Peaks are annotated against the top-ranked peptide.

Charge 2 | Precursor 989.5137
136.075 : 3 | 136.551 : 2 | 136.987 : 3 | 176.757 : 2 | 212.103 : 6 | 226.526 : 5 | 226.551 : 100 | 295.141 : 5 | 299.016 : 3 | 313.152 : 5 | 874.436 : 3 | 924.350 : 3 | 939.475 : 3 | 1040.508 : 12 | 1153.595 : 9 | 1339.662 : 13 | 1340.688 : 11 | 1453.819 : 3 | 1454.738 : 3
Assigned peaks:
939.48 y8
1040.51 y9
1153.60 y10
1339.66 y11
874.44 y15-NH3(2+)
295.14 int(PNT-H2O)
313.15 int(PNT)
ID: VNPNTIWITGEFFGVQR - 0.90
Modifications: none
Molecular formula: C92H136N24O25
Bonds covered: 4 of 16

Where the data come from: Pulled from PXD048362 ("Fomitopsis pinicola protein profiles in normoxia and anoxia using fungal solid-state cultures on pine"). The sample analysed here came from Fomitopsis pinicola. Proteins were proteolysed with trypsin. MS/MS acquired on Orbitrap Exploris 480.